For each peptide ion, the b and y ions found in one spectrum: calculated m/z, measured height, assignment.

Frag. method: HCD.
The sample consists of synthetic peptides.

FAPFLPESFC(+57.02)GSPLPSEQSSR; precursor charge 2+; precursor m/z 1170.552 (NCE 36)
175.1190:103 y1
219.1128:99 b2
262.1510:261 y2
316.1656:329 b3
349.1830:84 y3
463.2340:151 b4
477.2416:192 y4
576.3181:74 b5
606.2842:80 y5
693.3162:36 y6
790.3690:886 y7
882.8965:71 y16^2
903.4531:71 y8
1000.5058:751 y9
1087.5378:162 y10
1144.5593:395 y11
1304.5900:388 y12
1451.6583:217 y13
1538.6904:276 y14
1667.7330:83 y15
1764.7858:999 y16

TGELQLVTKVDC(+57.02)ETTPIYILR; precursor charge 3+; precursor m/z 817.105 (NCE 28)
159.0764:203 b2
175.1190:264 y1
288.1190:502 b3
288.2030:86 y2
387.7473:195 y6^2
401.2031:184 b4
529.2617:127 b5
564.3504:172 y4
642.3457:136 b6
677.4344:71 y5
741.4141:163 b7
774.4872:999 y6
804.4267:118 y13^2
854.9506:389 y14^2
875.5349:279 y7
904.4847:310 y15^2
961.0268:432 y16^2
976.5826:304 y8
1025.0560:308 y17^2
1081.5981:169 y18^2
1105.6252:90 y9
1184.6521:104 b11
1265.6559:148 y10
1380.6827:173 y11
1479.7512:169 y12

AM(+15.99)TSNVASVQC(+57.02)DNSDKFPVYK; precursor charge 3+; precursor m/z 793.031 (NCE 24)
147.1128:185 y1
219.0798:904 b2
310.1761:413 y2
320.1275:325 b3
506.2973:422 y4
521.2025:75 b5
549.2849:83 y9^2
606.7984:87 y10^2
620.2708:216 b6
653.3657:126 y5
691.3079:74 b7
750.8430:93 y12^2
800.3772:107 y13^2
843.8932:448 y14^2
879.4118:999 y15^2
928.9460:299 y16^2
985.9675:405 y17^2
1029.4835:319 y18^2
1080.0073:696 y19^2

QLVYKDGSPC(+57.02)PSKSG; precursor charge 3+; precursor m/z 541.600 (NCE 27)
163.0713:138 y2
238.1292:132 y5^2
242.1499:138 b2
291.1663:108 y3
341.2183:82 b3
366.6709:742 y7^2
475.2511:999 y5
560.2586:229 y11^2
635.2817:150 y6
641.7902:404 y12^2
691.3245:537 y13^2
732.3345:272 y7
747.8665:100 y14^2
876.3880:84 y9
891.4570:65 b8
991.4149:96 y10

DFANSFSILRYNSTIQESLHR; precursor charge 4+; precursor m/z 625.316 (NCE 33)
175.1190:434 y1
263.1026:999 b2
312.1779:197 y2
334.1397:162 b3
385.2012:122 y6^2
425.2619:153 y3
441.7432:105 y7^2
512.2939:394 y4
577.3163:61 y14^3
606.3270:87 y15^3
641.3365:644 y5
655.3498:106 y16^3
684.3605:90 y17^3
746.0538:107 y19^3
752.3868:338 y12^2
769.3951:971 y6
808.9288:369 y13^2
865.4708:383 y14^2
882.4792:230 y7
908.9869:942 y15^2
982.5211:478 y16^2
983.5269:366 y8
1026.0371:412 y17^2

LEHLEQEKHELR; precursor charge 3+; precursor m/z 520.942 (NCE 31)
175.1190:109 y1
243.1339:168 b2
277.6559:454 y4^2
288.2030:332 y2
341.7034:135 y5^2
380.1928:384 b3
406.2247:19 y6^2
417.2456:230 y3
470.2540:70 y7^2
493.2769:65 b4
534.7753:275 y8^2
554.3045:648 y4
572.7909:44 b9^2
591.3173:675 y9^2
622.3195:68 b5
659.8467:999 y10^2
682.3995:134 y5
693.8542:8 b11^2
724.3680:226 y11^2
750.3781:55 b6
811.4421:73 y6
879.4207:89 b7
939.5007:72 y7
1007.5156:35 b8
1068.5432:140 y8
1181.6273:49 y9

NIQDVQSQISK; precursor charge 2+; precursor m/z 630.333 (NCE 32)
147.1128:137 y1
228.1343:579 b2
234.1448:351 y2
347.2289:179 y3
356.1928:128 b3
471.2198:188 b4
475.2875:127 y4
516.7697:35 y9^2
562.3195:504 y5
570.2882:50 b5
573.3117:24 y10^2
690.3781:374 y6
789.4465:311 y7
904.4734:766 y8
1032.5320:999 y9

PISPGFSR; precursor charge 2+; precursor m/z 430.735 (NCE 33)
175.1190:90 y1
211.1441:343 b2
262.1510:22 y2
282.1505:121 y5^2
298.1761:190 b3
325.6665:35 y6^2
409.2194:25 y3
452.2504:3 b5
466.2408:92 y4
563.2936:516 y5
650.3256:999 y6
763.4097:224 y7